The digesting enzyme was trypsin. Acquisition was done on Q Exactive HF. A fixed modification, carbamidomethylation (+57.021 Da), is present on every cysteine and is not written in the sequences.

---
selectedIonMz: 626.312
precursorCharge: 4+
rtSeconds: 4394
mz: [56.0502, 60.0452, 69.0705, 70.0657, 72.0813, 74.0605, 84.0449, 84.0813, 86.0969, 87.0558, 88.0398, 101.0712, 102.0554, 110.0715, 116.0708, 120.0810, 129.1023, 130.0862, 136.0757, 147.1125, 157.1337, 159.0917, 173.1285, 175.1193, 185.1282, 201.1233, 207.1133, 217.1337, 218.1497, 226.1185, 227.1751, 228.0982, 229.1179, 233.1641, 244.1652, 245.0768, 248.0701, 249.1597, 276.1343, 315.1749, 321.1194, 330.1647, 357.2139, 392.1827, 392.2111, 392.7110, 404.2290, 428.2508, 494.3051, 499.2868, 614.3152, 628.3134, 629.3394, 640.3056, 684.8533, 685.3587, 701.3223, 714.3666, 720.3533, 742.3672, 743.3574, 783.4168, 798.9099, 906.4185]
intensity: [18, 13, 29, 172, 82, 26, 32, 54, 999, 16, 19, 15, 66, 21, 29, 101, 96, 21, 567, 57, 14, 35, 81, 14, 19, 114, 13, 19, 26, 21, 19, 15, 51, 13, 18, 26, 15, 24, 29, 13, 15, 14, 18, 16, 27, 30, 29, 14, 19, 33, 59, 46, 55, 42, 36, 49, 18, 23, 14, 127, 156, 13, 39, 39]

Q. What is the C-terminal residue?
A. K, that is, lysine.

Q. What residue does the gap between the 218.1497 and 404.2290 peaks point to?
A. Observed 186.0793, residue mass 186.0793, matched to tryptophan (W).

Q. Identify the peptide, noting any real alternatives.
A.
#1 KVEAADEYIDLDRSNPGPQWAK (99%)

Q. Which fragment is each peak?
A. imm S = 60.05, imm P = 70.07, imm V = 72.08, y1(2+) = 74.06, imm E-H2O = 84.04, imm K-NH3 = 84.08, imm L/I = 86.10, imm N = 87.06, imm D = 88.04, imm Q = 101.07, imm E = 102.06, y1-H2O = 129.10, y1-NH3 = 130.09, imm Y = 136.08, y1 = 147.11, imm W = 159.09, y2-NH3 = 201.12, y2 = 218.15, int. PQ = 226.12, int. VE = 229.12, int. DE = 245.08, y5(2+) = 315.17, b3 = 357.21, int. YID = 392.18, y7(2+) = 392.21, y3 = 404.23, b4 = 428.25, b5 = 499.29, b6 = 614.32, y11(2+) = 628.31, y5 = 629.34, y12(2+) = 684.85, y12(2+) isotope = 685.36, y13(2+) = 742.37, b7 = 743.36, y7 = 783.42, y14(2+) = 798.91, b8 = 906.42

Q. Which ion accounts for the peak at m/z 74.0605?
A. That's y1(2+) at m/z 74.0605, in other words the last residue (K), charge 2+.

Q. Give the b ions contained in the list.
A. b3, b4, b5, b6, b7 and b8.